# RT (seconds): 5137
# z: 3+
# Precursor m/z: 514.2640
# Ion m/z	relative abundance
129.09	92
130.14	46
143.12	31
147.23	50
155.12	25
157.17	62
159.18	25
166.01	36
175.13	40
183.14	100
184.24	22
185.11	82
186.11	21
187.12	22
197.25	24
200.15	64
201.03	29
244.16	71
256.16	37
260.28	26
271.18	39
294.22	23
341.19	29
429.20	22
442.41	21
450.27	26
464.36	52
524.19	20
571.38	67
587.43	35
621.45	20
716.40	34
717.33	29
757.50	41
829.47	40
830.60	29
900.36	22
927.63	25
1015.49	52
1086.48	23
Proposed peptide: AQAALADALEHFQR
ID confidence: almost certain
Other contenders: none
PTMs: none
Molecular formula: C67H105N21O21
Theoretical neutral mass: 1539.7794 Da
Mass error: -6.0 ppm
Matched intensity: 36%
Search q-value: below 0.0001
Protein match: WW domain-containing protein (AB1Y20_002640, A0AB34J9M6)
Order taken from the database: A1-Q2, A4-L5, F12-Q13
Peak assignments:
175.13: y1 +R
450.27: y3 +FQ
587.43: y4 +H
294.22: y4^2
716.40: y5 +E
829.47: y6 +L
900.36: y7 +A
1015.49: y8 +D
1086.48: y9 +A
200.15: b2 +AQ
271.18: b3 +A
157.17: y1-H2O
183.14: b2-NH3

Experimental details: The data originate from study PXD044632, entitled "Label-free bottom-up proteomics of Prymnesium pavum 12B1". The sample analysed here came from Prymnesium parvum. Recorded for this sample: strain: 12B1; material: lyophilized cell pellet; extract: tryptic peptides (urea/SDS lysate). The proteins had been digested by trypsin. Which instrument and fragmentation? Orbitrap Fusion and HCD. MS2 resolution: low (0.5 m/z tolerance).